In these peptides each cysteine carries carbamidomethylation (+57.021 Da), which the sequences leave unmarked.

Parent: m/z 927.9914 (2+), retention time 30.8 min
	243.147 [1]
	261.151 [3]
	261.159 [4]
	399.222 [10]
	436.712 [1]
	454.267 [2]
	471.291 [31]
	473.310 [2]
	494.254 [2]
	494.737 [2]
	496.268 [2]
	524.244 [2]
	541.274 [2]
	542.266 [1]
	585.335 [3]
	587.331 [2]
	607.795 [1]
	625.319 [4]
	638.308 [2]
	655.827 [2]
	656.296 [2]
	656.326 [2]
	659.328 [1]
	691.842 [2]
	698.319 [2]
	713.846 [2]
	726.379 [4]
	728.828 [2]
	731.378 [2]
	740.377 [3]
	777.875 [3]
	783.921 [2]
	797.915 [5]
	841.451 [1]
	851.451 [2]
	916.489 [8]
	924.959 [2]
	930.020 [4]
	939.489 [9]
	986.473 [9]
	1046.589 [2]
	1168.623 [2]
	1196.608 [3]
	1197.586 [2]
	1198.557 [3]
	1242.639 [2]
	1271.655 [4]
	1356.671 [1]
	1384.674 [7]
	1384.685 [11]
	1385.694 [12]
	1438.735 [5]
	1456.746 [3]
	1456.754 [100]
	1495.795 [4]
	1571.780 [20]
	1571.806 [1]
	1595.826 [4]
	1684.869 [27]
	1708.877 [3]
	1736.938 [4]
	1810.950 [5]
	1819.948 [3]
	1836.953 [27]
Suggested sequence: AVIDPETGRPAYNPLNK 99%
Modifications: none
Chemical formula: C82H131N23O26
Calculated monoisotopic mass: 1853.9636 Da
Mass error: +2.5 ppm
Share of listed intensity explained: 65%
Backbone bonds with an ion: 9 of 16
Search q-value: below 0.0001
From protein: Uncharacterized protein (CCNA_00594, A0A0H3C660)
Position in protein: 223-239
Species: Caulobacter vibrioides
Residues the ladder does not order: A1-V2, P5-E6, T7-R9, P10-Y12, P14-L15
Fragment ions: 243.147 [y2-H2O], 261.159 [y2], 399.222 [b4], 454.267 [y4-NH3], 471.291 [y4], 541.274 [int. PETGR], 585.335 [y5], 625.319 [b6], 731.378 [y6-NH3], 777.875 [y14-NH3++], 797.915 [b15++], 916.489 [y8], 939.489 [b9], 1384.685 [b13], 1385.694 [b13 isotope], 1438.735 [y13-H2O], 1456.754 [y13], 1571.780 [y14], 1684.869 [y15], 1708.877 [b16]

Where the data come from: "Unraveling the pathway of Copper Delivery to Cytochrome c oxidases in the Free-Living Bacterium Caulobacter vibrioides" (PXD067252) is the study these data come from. Sample species: Caulobacter vibrioides NA1000. Recorded for this sample: strain: NA1000; material: whole cells. The peptides result from digestion with trypsin. The spectra were recorded on timsTOF Pro.